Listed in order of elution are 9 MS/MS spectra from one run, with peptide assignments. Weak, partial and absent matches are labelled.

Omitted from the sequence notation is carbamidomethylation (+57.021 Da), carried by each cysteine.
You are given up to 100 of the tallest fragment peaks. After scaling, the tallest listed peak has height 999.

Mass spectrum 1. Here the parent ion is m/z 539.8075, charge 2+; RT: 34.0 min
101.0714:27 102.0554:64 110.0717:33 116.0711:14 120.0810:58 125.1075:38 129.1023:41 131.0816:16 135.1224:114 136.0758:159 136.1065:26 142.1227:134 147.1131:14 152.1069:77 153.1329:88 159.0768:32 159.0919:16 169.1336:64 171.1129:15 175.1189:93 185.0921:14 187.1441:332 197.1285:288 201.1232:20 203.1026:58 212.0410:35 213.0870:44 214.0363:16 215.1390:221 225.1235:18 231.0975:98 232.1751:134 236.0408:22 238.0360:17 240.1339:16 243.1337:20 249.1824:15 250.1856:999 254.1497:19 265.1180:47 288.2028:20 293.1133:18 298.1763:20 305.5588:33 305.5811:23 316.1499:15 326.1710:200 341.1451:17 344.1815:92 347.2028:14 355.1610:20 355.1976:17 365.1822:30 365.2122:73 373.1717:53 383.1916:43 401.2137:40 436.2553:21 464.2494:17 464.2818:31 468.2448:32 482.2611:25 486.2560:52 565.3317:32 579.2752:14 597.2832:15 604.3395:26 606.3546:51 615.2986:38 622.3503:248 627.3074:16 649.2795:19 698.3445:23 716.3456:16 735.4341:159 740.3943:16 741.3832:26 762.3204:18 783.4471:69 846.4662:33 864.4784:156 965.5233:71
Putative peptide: LTELGTVDPK[Label:13C(6)] [firm]
Mods: a heavy SILAC label on K10; Molecular formula: C41[13C]6H81N11O17; Error: -0.8 ppm; Matched intensity: 69%; Backbone bonds with an ion: 9 of 9; Protein's organism: Mus musculus
Identified fragments: y2+ at 250.1856, a2+ at 187.1441, b2-H2O+ at 197.1285, y6+ at 622.3503, b2+ at 215.1390, b3-H2O+ at 326.1710, y7+ at 735.4341, y8+ at 864.4784, y2-H2O+ at 232.1751, y1-H2O+ at 135.1224, internal TE at 231.0975, b3+ at 344.1815, y1+ at 153.1329, y3+ at 365.2122, y9+ at 965.5233, imm(E) at 102.0554, internal TE-CO at 203.1026, internal GTVD at 373.1717, internal DP at 213.0870, y8-H2O+ at 846.4662, y5+ at 565.3317, internal GT at 159.0768, y4+ at 464.2818, y1-NH3+ at 136.1065, y6-H2O+ at 604.3395, internal EL at 243.1337, internal TV at 201.1232, internal EL-H2O at 225.1235, internal GT-CO at 131.0816, internal TVD at 316.1499, internal LG at 171.1129, internal DP-CO at 185.0921, y3-H2O+ at 347.2028

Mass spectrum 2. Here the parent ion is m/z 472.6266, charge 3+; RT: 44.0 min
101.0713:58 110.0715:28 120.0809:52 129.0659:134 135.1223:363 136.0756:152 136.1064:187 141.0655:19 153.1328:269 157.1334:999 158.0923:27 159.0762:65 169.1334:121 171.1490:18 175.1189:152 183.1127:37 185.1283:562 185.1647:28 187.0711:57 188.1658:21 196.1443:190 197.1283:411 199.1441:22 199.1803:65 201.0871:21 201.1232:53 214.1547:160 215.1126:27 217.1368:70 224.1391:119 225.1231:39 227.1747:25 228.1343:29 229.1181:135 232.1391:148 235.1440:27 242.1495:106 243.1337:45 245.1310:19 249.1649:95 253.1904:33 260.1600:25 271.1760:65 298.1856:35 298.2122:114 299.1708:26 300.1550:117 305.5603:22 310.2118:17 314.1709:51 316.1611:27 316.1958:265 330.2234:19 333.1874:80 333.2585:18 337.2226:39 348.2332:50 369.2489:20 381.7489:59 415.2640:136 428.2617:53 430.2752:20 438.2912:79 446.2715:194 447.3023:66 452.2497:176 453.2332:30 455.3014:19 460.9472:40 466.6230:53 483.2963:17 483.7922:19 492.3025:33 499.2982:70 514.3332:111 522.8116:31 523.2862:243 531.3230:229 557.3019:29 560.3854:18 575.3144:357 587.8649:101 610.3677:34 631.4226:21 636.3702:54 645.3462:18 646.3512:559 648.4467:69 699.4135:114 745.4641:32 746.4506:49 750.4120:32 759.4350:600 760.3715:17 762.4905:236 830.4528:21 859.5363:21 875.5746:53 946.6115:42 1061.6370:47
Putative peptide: QIIDAINK[Label:13C(6)]VVYK[Label:13C(6)] [firm]
Mods: a heavy SILAC label on K8 and a heavy SILAC label on K12; Molecular formula: C53[13C]12H110N16O18; Error: -0.5 ppm; Matched intensity: 38%; Backbone bonds with an ion: 10 of 11; Protein's organism: Mus musculus
Identified fragments: y1-H2O+ at 135.1223, y1+ at 153.1328, y2+ at 316.1958, b5-H2O+ at 523.2862, y6+ at 762.4905, y9++ at 531.3230, y1-NH3+ at 136.1064, b4-H2O+ at 452.2497, a2+ at 214.1547, imm(Y) at 136.0756, y3+ at 415.2640, b2-H2O+ at 224.1391, internal IDA at 300.1550, y4+ at 514.3332, b2+ at 242.1495, y10++ at 587.8649, y7++ at 438.2912, y5+ at 648.4467, internal NK[Label:13C(6)]VV at 447.3023, y6++ at 381.7489, a1+ at 101.0713, b6-H2O+ at 636.3702, p-H2O+++ at 466.6230, y7+ at 875.5746, internal NK[Label:13C(6)]V at 348.2332, y9+ at 1061.6370, y8+ at 946.6115, b2-NH3+ at 225.1231, b3-H2O+ at 337.2226, y2-H2O+ at 298.1856, b9-H2O++ at 492.3025, b7-H2O+ at 750.4120, y6-NH3+ at 745.4641, y9-NH3++ at 522.8116, b4-NH3+ at 453.2332, y2-NH3+ at 299.1708, y5-NH3+ at 631.4226, internal K[Label:13C(6)]VV at 333.2585

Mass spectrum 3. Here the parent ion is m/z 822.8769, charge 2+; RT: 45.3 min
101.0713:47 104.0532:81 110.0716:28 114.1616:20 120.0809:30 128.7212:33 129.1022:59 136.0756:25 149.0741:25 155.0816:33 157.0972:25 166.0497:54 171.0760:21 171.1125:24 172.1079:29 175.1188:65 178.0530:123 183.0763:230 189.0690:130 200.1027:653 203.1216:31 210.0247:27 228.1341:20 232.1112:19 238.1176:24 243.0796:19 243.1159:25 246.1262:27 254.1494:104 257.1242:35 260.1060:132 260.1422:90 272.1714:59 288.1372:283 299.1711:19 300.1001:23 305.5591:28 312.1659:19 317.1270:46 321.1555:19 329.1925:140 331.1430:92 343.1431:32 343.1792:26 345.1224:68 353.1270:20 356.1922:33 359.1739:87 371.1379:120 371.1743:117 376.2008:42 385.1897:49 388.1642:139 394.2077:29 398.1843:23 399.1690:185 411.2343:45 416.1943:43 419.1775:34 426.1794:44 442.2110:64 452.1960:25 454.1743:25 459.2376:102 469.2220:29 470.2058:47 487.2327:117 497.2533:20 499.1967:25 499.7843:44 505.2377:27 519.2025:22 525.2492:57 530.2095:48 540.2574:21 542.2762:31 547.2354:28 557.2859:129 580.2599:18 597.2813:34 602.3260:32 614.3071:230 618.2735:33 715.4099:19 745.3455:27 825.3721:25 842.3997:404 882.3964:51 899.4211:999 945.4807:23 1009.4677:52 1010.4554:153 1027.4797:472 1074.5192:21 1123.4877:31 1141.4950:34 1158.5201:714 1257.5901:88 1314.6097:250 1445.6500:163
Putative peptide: AQMGVMQGPMGPMGPR [firm]
Mods: none; Molecular formula: C67H113N21O19S4; Error: -0.7 ppm; Matched intensity: 76%; Backbone bonds with an ion: 13 of 15; Protein's organism: Mus musculus
Identified fragments: y9+ at 899.4211, y11+ at 1158.5201, b2+ at 200.1027, y10+ at 1027.4797, y8+ at 842.3997, internal MGV at 288.1372, y13+ at 1314.6097, b2-NH3+ at 183.0763, y6+ at 614.3071, y14+ at 1445.6500, y10-NH3+ at 1010.4554, y3+ at 329.1925, b4+ at 388.1642, internal QM at 260.1060, internal MG at 189.0690, y5+ at 557.2859, b4-NH3+ at 371.1379, b5+ at 487.2327, a5+ at 459.2376, b3+ at 331.1430, y12+ at 1257.5901, internal VMQ at 359.1739, imm(M) at 104.0532, y1+ at 175.1188, internal GV-CO at 129.1022, y2+ at 272.1714, b9-H2O+ at 882.3964, b5-NH3+ at 470.2058, imm(Q) at 101.0713, internal QMG at 317.1270, internal QMGV at 416.1943, y6-NH3+ at 597.2813, internal MGVM at 419.1775, y11-NH3+ at 1141.4950, internal GP at 155.0816, b6+ at 618.2735, internal GPMG at 343.1431, b5-H2O+ at 469.2220, a2+ at 172.1079, y7+ at 745.3455, internal GV at 157.0972, y8-NH3+ at 825.3721, y5-NH3+ at 540.2574, y3-NH3+ at 312.1659, internal QM-CO at 232.1112

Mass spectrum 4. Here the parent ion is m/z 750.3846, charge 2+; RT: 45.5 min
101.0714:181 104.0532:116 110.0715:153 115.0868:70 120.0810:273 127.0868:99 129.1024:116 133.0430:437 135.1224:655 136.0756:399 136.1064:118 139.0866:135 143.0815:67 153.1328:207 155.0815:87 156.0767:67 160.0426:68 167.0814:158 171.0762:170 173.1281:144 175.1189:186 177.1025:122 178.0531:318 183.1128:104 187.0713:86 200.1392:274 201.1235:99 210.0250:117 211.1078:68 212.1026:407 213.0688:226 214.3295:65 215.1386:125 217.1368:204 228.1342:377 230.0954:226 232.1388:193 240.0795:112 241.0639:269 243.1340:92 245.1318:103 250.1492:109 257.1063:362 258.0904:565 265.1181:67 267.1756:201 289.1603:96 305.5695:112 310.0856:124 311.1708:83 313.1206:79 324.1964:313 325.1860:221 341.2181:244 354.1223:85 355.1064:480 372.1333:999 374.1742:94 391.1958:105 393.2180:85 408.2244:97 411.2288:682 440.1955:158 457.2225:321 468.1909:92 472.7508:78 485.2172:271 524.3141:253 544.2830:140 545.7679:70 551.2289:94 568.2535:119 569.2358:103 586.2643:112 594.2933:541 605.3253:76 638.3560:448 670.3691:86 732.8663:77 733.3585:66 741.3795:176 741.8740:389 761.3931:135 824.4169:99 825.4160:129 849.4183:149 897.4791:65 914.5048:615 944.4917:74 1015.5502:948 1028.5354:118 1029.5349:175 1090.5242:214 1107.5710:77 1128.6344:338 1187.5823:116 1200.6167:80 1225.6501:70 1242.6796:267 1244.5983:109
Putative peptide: CPNLTYLNLSGNK[Label:13C(6)] [firm]
Mods: a heavy SILAC label on K13; Molecular formula: C58[13C]6H104N18O21S; Error: +0.1 ppm; Matched intensity: 63%; Backbone bonds with an ion: 11 of 12; Protein's organism: Mus musculus
Identified fragments: b3+ at 372.1333, y9+ at 1015.5502, y4+ at 411.2288, y1-H2O+ at 135.1224, y8+ at 914.5048, b2+ at 258.0904, b3-NH3+ at 355.1064, y6+ at 638.3560, a1+ at 133.0430, internal PN at 212.1026, imm(Y) at 136.0756, p-NH3++ at 741.8740, internal NL at 228.1342, y10+ at 1128.6344, a4+ at 457.2225, y3+ at 324.1964, internal NL-CO at 200.1392, b4+ at 485.2172, y11+ at 1242.6796, y5+ at 524.3141, internal LNL at 341.2181, a2+ at 230.0954, internal PNL at 325.1860, y1+ at 153.1328, y2+ at 267.1756, p-H2O++ at 741.3795, internal LS-CO at 173.1281, internal LT at 215.1386, b5-H2O+ at 568.2535, y1-NH3+ at 136.1064, b2-H2O+ at 240.0795, b5+ at 586.2643, y2-NH3+ at 250.1492, internal YLN at 391.1958, internal LS-H2O at 183.1128, b5-NH3+ at 569.2358, internal LS at 201.1235, b4-NH3+ at 468.1909, y12++ at 670.3691, b3-H2O+ at 354.1223, y4-H2O+ at 393.2180, y6-NH3++ at 311.1708, y11-NH3+ at 1225.6501, internal TY at 265.1181, y8-NH3+ at 897.4791

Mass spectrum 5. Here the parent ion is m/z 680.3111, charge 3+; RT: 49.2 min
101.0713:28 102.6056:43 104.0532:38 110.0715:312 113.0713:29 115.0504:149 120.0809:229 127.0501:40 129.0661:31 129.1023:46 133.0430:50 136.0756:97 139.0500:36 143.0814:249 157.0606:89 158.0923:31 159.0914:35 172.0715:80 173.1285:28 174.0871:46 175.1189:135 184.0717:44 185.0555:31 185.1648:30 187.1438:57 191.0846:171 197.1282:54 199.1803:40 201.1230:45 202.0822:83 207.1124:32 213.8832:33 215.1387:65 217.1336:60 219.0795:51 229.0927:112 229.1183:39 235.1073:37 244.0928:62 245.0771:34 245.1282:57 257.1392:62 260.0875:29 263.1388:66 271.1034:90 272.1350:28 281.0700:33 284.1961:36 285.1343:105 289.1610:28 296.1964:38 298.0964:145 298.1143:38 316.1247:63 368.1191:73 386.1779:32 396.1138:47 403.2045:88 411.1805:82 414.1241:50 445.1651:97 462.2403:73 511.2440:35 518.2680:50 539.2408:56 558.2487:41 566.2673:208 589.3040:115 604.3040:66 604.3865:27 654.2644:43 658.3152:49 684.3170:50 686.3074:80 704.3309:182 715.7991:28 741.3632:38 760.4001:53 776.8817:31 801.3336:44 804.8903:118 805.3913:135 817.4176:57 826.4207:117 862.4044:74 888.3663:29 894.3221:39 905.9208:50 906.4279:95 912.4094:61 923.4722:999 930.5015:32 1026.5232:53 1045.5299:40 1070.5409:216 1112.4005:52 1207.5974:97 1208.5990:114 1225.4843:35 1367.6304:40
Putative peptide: GGNSN[Deamidated]GALCHFPFLYNNR [good]
Mods: deamidation on N5; Molecular formula: C89H127N27O27S; Error: -0.0 ppm; Matched intensity: 63%; Backbone bonds with an ion: 13 of 17; Protein's organism: Mus musculus
Identified fragments: y7+ at 923.4722, imm(H) at 110.0715, imm(F) at 120.0809, y8+ at 1070.5409, y4+ at 566.2673, b2+ at 115.0504, internal CH at 298.0964, y13++ isotope at 805.3913, y1+ at 175.1189, y13++ at 804.8903, y6+ at 826.4207, y9+ isotope at 1208.5990, b3+ at 229.0927, internal HF at 285.1343, imm(Y) at 136.0756, y9+ at 1207.5974, internal CHF at 445.1651, y15++ isotope at 906.4279, y3+ at 403.2045, internal NS at 202.0822, internal LCH at 411.1805, internal GN at 172.0715, y14++ at 862.4044, y7++ at 462.2403, y9++ at 604.3040, b4+ at 316.1247, internal HF-CO at 257.1392, internal N[Deamidated]GA at 244.0928, internal FP-CO at 217.1336, internal FP at 245.1282, imm(C(cam)) at 133.0430, y15++ at 905.9208, y10++ at 684.3170, b5-NH3+ at 414.1241, internal NS-CO at 174.0871, internal NS-H2O at 184.0717, internal LCHF at 558.2487, y10+ at 1367.6304, b4-H2O+ at 298.1143, y3-NH3+ at 386.1779, internal GA at 129.0661, y1-NH3+ at 158.0923, internal SN[Deamidated]G at 260.0875, y2+ at 289.1610, internal GA-CO at 101.0713, y2-NH3+ at 272.1350

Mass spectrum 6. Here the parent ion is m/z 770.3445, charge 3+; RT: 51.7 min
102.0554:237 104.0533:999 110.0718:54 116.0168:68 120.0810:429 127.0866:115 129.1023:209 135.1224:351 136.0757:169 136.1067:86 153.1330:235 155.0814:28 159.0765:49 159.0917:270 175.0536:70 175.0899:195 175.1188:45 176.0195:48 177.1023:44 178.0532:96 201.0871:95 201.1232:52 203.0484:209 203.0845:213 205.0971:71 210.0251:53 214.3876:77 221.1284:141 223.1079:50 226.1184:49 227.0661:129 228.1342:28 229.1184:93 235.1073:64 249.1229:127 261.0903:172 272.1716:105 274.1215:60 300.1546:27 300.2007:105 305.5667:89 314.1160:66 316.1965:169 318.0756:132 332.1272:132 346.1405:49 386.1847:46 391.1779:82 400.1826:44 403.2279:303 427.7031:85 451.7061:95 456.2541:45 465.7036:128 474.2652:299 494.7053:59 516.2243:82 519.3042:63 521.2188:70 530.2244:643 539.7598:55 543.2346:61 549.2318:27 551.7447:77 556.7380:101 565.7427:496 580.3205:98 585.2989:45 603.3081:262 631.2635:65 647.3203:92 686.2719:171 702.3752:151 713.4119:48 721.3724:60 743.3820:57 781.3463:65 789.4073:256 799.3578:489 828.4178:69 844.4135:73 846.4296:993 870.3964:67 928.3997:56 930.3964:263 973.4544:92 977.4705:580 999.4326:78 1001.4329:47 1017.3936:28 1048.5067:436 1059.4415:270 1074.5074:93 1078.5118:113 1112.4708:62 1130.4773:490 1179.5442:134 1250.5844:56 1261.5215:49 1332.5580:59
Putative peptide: ASSHSTDLMEAMAMGSVEASYK[Label:13C(6)] [firm]
Mods: a heavy SILAC label on K22; Molecular formula: C88[13C]6H151N25O36S3; Error: -0.0 ppm; Matched intensity: 70%; Backbone bonds with an ion: 16 of 21; Protein's organism: Mus musculus
Identified fragments: imm(M) at 104.0533, y8+ at 846.4296, b10++ at 530.2244, y9+ at 977.4705, b11++ at 565.7427, b11+ at 1130.4773, b8+ at 799.3578, y10+ at 1048.5067, y1-H2O+ at 135.1224, y3+ at 403.2279, y4+ at 474.2652, b10+ at 1059.4415, b9+ at 930.3964, y5+ at 603.3081, y7+ at 789.4073, imm(E) at 102.0554, y1+ at 153.1330, internal AM at 203.0845, internal AM-CO at 175.0899, internal ME at 261.0903, b7+ at 686.2719, y2+ at 316.1965, imm(Y) at 136.0757, y6+ at 702.3752, y11+ at 1179.5442, internal MEA at 332.1272, b9++ at 465.7036, b11-H2O++ at 556.7380, internal EA at 201.0871, internal DL at 229.1184, y1-NH3+ at 136.1067, b8-H2O++ at 391.1779, b10-H2O++ at 521.2188, y8-H2O+ at 828.4178, internal MEA-H2O at 314.1160, b8-H2O+ at 781.3463, b12++ at 631.2635, b11-H2O+ at 1112.4708, internal AMA at 274.1215, b13+ at 1332.5580, y12+ at 1250.5844, imm(H) at 110.0718, internal DL-CO at 201.1232, b2+ at 159.0765, b12+ at 1261.5215, y4-H2O+ at 456.2541, y5-H2O+ at 585.2989, b8++ at 400.1826, internal VEA at 300.1546

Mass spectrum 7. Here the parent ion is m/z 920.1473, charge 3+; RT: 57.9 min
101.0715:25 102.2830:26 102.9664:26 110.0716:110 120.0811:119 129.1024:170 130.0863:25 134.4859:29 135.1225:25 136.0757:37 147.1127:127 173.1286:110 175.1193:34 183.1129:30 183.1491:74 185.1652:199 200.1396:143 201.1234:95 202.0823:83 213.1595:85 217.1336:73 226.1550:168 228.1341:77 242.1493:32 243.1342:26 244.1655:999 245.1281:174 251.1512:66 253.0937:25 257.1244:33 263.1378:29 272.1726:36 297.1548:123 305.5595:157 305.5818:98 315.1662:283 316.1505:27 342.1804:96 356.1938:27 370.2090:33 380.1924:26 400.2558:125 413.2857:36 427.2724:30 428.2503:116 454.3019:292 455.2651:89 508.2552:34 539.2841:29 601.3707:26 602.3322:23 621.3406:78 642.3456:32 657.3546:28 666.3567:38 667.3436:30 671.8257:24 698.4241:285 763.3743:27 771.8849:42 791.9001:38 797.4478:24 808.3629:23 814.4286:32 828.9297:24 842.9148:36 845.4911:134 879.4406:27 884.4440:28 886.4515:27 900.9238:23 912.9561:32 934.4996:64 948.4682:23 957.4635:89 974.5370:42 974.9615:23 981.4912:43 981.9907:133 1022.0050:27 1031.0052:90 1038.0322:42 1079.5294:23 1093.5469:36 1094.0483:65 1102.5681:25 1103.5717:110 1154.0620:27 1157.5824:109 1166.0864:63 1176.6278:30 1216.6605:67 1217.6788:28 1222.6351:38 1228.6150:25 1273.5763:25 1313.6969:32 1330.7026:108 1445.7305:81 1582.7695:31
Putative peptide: LSNLQQLHLEHN[Deamidated]NLEEFPFPLPK [good]; alternatively LSNLQQLHLEHNN[Deamidated]LEEFPFPLPK [speculative]
The fragments leave the site open.
Mods: deamidation on N12; Molecular formula: C127H192N32O37; Error: +2.7 ppm; Matched intensity: 78%; Backbone bonds with an ion: 18 of 22; Protein's organism: Mus musculus
Identified fragments for the leading candidate: y2+ at 244.1655, y4+ at 454.3019, y6+ at 698.4241, b3+ at 315.1662, internal FP at 245.1281, y1-H2O+ at 129.1024, y2-H2O+ at 226.1550, internal NL-CO at 200.1396, y7+ at 845.4911, y1+ at 147.1127, a4+ at 400.2558, b3-H2O+ at 297.1548, imm(F) at 120.0811, b4+ at 428.2503, imm(H) at 110.0716, y9+ at 1103.5717, a2+ at 173.1286, y19-NH3++ at 1157.5824, y11+ at 1330.7026, internal PFP at 342.1804, b2+ at 201.1234, b17++ at 1031.0052, internal PFPL at 455.2651, b16++ at 957.4635, internal SN at 202.0823, y12+ at 1445.7305, internal NL at 228.1341, internal FP-CO at 217.1336, y10+ at 1216.6605, internal LH at 251.1512, y18-NH3++ isotope at 1094.0483, y19++ at 1166.0864, y16++ at 981.4912, b13++ at 771.8849, y17++ at 1038.0322, y8+ at 974.5370, y13++ at 791.9001, b6-H2O+ at 666.3567, y20++ at 1222.6351, y18-NH3++ at 1093.5469, internal QQ at 257.1244, internal LQQ at 370.2090, y15++ at 912.9561, b11+ at 1313.6969, internal LQ at 242.1493, b6-NH3+ at 667.3436, b2-H2O+ at 183.1129, b10+ at 1176.6278, b5-NH3+ at 539.2841, b11++ at 657.3546, y10+ isotope at 1217.6788, b15-NH3++ at 884.4440, b17-H2O++ at 1022.0050, internal NLQ at 356.1938, b13-NH3++ at 763.3743, internal HLE at 380.1924, internal LE at 243.1342, y5+ at 601.3707, internal HN[Deamidated] at 253.0937, imm(Q) at 101.0715, y1-NH3+ at 130.0863, b7+ at 797.4478, b16-H2O++ at 948.4682, b18++ at 1079.5294

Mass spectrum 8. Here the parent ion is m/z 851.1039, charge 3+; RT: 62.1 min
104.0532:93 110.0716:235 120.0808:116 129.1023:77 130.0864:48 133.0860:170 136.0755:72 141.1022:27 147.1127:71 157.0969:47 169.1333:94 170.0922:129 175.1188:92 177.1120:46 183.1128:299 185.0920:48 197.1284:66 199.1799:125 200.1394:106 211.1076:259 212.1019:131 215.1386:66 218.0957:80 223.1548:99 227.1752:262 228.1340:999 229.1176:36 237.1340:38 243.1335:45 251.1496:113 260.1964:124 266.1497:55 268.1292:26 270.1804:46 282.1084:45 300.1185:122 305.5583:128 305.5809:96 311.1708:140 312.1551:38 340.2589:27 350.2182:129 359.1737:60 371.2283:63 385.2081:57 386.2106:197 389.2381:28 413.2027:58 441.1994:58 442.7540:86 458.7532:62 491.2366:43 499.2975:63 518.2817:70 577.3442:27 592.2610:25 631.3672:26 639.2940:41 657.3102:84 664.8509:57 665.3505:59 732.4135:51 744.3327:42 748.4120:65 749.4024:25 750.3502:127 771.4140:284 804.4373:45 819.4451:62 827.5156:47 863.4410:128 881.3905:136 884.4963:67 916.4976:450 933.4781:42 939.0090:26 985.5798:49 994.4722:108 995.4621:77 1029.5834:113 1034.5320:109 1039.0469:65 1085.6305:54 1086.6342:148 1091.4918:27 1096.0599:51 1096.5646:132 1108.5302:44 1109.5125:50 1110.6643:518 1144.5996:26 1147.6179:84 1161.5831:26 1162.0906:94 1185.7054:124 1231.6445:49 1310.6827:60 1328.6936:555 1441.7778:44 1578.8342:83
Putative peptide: LNMDGNNLVHIPSDLPSTLEELK picked at isotope +2 [fair]; alternatively LNMDGNN[Deamidated]LVHIPSDLPSTLEELK picked at isotope +1 [speculative]; alternatively LNMDGN[Deamidated]NLVHIPSDLPSTLEELK picked at isotope +1 [speculative]
The extra dalton could be deamidation or an isotope peak.
Protein's organism: Mus musculus
Identified fragments for the leading candidate: b2+ at 228.1340, y12+ at 1328.6936, y8+ at 916.4976, b2-NH3+ at 211.1076, imm(H) at 110.0716, y20++ isotope at 1096.5646, internal LVH at 350.2182, y2+ at 260.1964, internal PSD at 300.1185, y9+ at 1029.5834, a2+ at 200.1394, y21++ isotope at 1162.0906, imm(M) at 104.0532, internal PSTLEE at 657.3102, y14+ at 1578.8342, y1-H2O+ at 129.1023, y1+ at 147.1127, y4+ at 518.2817, y3-H2O+ at 371.2283, y7+ at 819.4451, y8++ at 458.7532, b3+ at 359.1737, y12-H2O+ at 1310.6827, y12++ isotope at 665.3505, internal IPSD at 413.2027, y12++ at 664.8509, y6+ at 732.4135, y20++ at 1096.0599, y11+ at 1231.6445, y1-NH3+ at 130.0864, internal PSD-H2O at 282.1084, y13+ at 1441.7778, y3+ at 389.2381, b10-NH3+ at 1091.4918, y21++ at 1161.5831, y10+ at 1144.5996, y5+ at 631.3672

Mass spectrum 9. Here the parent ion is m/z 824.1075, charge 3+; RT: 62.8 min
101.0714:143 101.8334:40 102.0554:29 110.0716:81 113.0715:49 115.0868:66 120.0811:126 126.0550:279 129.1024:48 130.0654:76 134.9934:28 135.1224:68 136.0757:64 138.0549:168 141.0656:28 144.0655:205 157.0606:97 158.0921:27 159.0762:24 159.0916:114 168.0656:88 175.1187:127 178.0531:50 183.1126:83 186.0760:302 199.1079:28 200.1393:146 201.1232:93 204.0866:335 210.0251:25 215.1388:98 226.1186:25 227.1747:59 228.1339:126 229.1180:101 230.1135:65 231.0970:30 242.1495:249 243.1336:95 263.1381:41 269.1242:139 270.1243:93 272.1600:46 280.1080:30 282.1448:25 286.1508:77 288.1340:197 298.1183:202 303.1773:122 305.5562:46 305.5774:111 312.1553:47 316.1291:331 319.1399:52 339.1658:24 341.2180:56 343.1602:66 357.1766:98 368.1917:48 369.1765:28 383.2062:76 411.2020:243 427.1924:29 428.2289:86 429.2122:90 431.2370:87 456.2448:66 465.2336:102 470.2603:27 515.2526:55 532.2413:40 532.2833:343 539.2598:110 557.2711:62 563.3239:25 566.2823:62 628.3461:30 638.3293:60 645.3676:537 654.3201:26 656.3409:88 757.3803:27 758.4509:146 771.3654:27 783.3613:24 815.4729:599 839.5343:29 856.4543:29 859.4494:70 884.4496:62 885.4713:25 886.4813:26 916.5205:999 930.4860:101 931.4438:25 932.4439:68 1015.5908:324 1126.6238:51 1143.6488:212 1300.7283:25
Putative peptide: EWLQVDLGTQ[Deamidated]RQVTGIITQGAR [speculative]; alternatively EWLQVDLGTQRQ[Deamidated]VTGIITQGAR [speculative]; alternatively EWLQVDLGTQRQVTGIITQGAR picked at isotope +1 [speculative]
The extra dalton could be deamidation or an isotope peak.
Protein's organism: Mus musculus
Identified fragments for the leading candidate: y9+ at 916.5205, y8+ at 815.4729, y6+ at 645.3676, y5+ at 532.2833, b2+ at 316.1291, y10+ at 1015.5908, internal LQ at 242.1495, b3-H2O+ at 411.2020, y11+ at 1143.6488, b2-H2O+ at 298.1183, a2+ at 288.1340, y7+ at 758.4509, internal QV-CO at 200.1393, imm(Q) at 101.0714, y1+ at 175.1187, internal QV at 228.1339, y3+ at 303.1773, imm(W) at 159.0916, b4-H2O+ at 539.2598, internal DL at 229.1180, internal IT at 215.1388, internal VT at 201.1232, b3+ at 429.2122, b5+ at 656.3409, y4+ at 431.2370, internal WLQ at 428.2289, internal VT-H2O at 183.1126, y3-NH3+ at 286.1508, internal QVD at 343.1602, internal LQVD at 456.2448, internal TQ at 230.1135, b4+ at 557.2711, b7+ at 884.4496, b5-H2O+ at 638.3293, internal II at 227.1747, internal LQV at 341.2180, y5-NH3+ at 515.2526, y11-NH3+ at 1126.6238, internal LGT at 272.1600, internal TQ[Deamidated] at 231.0970, y6-NH3+ at 628.3461, a7+ at 856.4543, a1+ at 102.0554, internal GT-H2O at 141.0656, b6+ at 771.3654, y1-NH3+ at 158.0921, y11-H2O++ at 563.3239, internal GT at 159.0762

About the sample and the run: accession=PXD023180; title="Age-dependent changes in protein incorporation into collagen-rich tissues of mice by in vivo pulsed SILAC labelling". Sample species: Mus musculus. The sample: treatment: pulsed SILAC heavy lysine diet. Proteolytic enzyme: trypsin. Ions fragmented via HCD.